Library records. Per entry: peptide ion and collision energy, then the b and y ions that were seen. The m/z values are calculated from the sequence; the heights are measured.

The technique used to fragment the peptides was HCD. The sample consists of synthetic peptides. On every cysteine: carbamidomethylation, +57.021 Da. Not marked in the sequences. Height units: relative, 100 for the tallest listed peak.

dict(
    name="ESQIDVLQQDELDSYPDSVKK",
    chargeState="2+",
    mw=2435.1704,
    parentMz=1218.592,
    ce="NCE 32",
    mz=[147.113,275.208,345.140,374.276,458.225,461.308,573.251,672.320,673.388,785.404,836.451,913.463,923.483,932.470,1038.510,1151.594,1280.637,1395.664,1523.722,1651.781,1764.865,1978.960],
    y=[5,20,39,5,14,23,23,33,100,15,21,7,40,5,28,11,11,30,14,17,29,7],
    assignment=["y1","y2","b3","y3","b4","y4","b5","b6","y6","b7","y7","b8","y8","y16++","y9","y10","y11","y12","y13","y14","y15","y17"]
)

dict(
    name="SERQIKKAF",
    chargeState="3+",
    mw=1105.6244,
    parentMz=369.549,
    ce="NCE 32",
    mz=[166.086,217.082,237.123,251.124,365.218,373.183,435.761,445.782,471.280,493.313,501.242,510.303,614.326,742.421],
    y=[80,18,27,13,26,45,41,8,51,29,68,16,43,100],
    assignment=["y1","b2","y2","b4++","y3","b3","b7++","y7++","b8++","y4","b4","y8++","b5","b6"]
)

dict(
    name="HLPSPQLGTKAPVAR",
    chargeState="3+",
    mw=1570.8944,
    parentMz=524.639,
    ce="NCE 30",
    mz=[175.119,251.150,330.677,400.243,435.235,442.277,456.785,513.314,520.814,569.341,612.857,641.409,660.346,661.383,717.925,742.457,773.430,799.478,912.562,1040.621,1137.674],
    y=[4,63,2,3,2,9,2,9,2,63,13,5,4,100,9,4,2,23,9,2,3],
    assignment=["y1","b2","b6++","y8++","b4","y4","y9++","y5","y10++","y11++","y12++","y6","b6","y13++","y14++","y7","b7","y8","y9","y10","y11"]
)

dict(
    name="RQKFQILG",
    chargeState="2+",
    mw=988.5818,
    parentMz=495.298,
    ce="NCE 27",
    mz=[189.123,285.167,344.698,401.240,413.262,430.266,457.782,560.330,688.389,801.473],
    y=[14,8,6,100,7,2,49,7,23,27],
    assignment=["y2","b2","b5++","b6++","b3","y4","b7++","b4","b5","b6"]
)

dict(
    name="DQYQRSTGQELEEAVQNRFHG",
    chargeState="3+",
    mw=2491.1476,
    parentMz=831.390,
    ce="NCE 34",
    mz=[213.098,244.093,315.659,346.162,360.167,379.688,407.156,429.222,440.201,464.741,468.712,516.268,529.262,532.741,535.215,593.784,597.263,630.311,650.326,653.805,691.316,718.326,758.369,778.348,782.847,807.387,857.438,879.396,901.427,928.475,936.417,1043.507,1057.517,1064.476,1067.001,1125.038,1140.536,1186.560,1193.518,1299.644,1306.602,1435.645],
    y=[53,100,4,2,11,11,14,15,3,18,8,14,19,24,2,10,67,50,9,12,18,11,98,12,5,5,69,24,5,72,22,5,52,34,18,11,9,44,58,11,10,5],
    assignment=["y2","b2","y5++","b5++","y3","y6++","b3","y7++","b7++","y8++","b8++","y4","y9++","b9++","b4","y10++","b10++","y5","y11++","b11++","b5","b12++","y6","b6","b13++","y14++","y7","b7","y16++","y8","b8","y18++","y9","b9","b18++","y19++","b19++","y10","b10","y11","b11","b12"]
)

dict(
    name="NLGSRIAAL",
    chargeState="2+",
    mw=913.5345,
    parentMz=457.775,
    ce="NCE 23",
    mz=[132.102,203.139,228.134,285.156,356.709,392.227,400.753,528.289,543.361,630.393,641.373,687.415,712.410,783.447,800.499],
    y=[8,9,26,1,2,4,5,1,1,6,2,100,9,9,2],
    assignment=["y1","y2","b2","b3","b7++","b8++","y8++","b5","y5","y6","b6","y7","b7","b8","y8"]
)

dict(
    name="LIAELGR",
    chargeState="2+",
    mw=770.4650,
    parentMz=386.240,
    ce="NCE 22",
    mz=[227.175,232.140,298.213,329.698,345.224,474.267,545.304,658.388],
    y=[19,2,2,2,5,7,100,8],
    assignment=["b2","y2","b3","y6++","y3","y4","y5","y6"]
)

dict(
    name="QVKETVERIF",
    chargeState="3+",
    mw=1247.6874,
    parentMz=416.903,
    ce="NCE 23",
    mz=[218.139,228.134,243.140,282.661,293.663,332.195,343.198,407.719,435.271,511.287,560.822,564.314,586.320,663.382,685.388,764.430,814.430,893.473],
    y=[6,2,3,2,3,3,4,3,50,10,3,100,15,5,6,2,5,2],
    assignment=["y3++","b2","b4++","y4++","b5++","y5++","b6++","b7++","y3","y8++","y9++","y4","b5","y5","b6","y6","b7","y7"]
)

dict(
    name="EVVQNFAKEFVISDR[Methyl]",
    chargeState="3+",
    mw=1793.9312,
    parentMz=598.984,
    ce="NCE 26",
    mz=[189.135,229.118,252.642,302.177,304.162,328.187,375.711,391.194,458.748,504.278,523.269,539.798,570.288,596.803,603.346,613.332,646.338,670.354,717.357,734.383,750.414,783.917,788.394,833.452,879.457,1007.552,1045.531,1078.589,1192.600,1291.668],
    y=[7,19,9,4,4,3,2,39,1,100,11,10,1,3,45,12,1,43,3,46,14,89,2,3,9,2,8,2,5,1],
    assignment=["y1","b2","y4++","y5++","y2","b3","y6++","y3","b8++","y4","b9++","y9++","b5","b10++","y5","y10++","b11++","y11++","b6","y12++","y6","y13++","b7","y14++","y7","y8","b9","y9","b10","b11"]
)

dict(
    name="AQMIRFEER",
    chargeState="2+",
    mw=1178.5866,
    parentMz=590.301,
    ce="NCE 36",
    mz=[175.119,200.103,304.162,331.143,368.690,425.233,433.204,444.228,490.753,554.782,580.273,600.329,747.397,849.458,876.440,980.498,1005.482],
    y=[81,81,100,22,3,5,9,3,6,4,33,16,5,17,56,3,25],
    assignment=["y1","b2","y2","b3","y5++","y6++","y3","b4","y7++","y8++","y4","b5","b6","y6","b7","y7","b8"]
)

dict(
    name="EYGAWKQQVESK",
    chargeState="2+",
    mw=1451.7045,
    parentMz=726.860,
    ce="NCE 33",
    mz=[147.113,234.145,293.113,350.135,363.187,421.172,423.738,462.256,496.235,516.777,552.296,580.807,590.314,607.251,662.338,718.373,735.346,846.468,863.405,991.463,1032.547,1090.532,1103.584,1160.606,1219.574,1306.606],
    y=[26,100,12,25,29,14,4,18,3,14,9,40,14,9,25,77,2,36,6,7,27,5,5,19,5,1],
    assignment=["y1","y2","b2","b3","y3","b4","y7++","y4","b8++","y8++","y9++","y10++","y5","b5","y11++","y6","b6","y7","b7","b8","y8","b9","y9","y10","b10","b11"]
)

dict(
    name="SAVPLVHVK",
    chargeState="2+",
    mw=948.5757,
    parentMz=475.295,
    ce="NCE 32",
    mz=[147.113,159.076,246.181,258.145,346.726,383.240,396.261,482.309,595.393,692.445,791.514],
    y=[3,44,3,12,78,19,6,14,11,100,5],
    assignment=["y1","b2","y2","b3","y6++","y3","y7++","y4","y5","y6","y7"]
)

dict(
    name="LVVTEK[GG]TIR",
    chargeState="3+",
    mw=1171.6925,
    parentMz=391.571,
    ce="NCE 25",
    mz=[175.119,213.160,288.203,312.228,316.198,380.719,389.251,431.243,443.256,480.777,530.311,631.389,760.431,861.479],
    y=[30,78,21,6,8,16,59,93,13,100,14,54,86,86],
    assignment=["y1","b2","y2","b3","y4++","y5++","y3","y6++","b7++","y7++","y8++","y4","y5","y6"]
)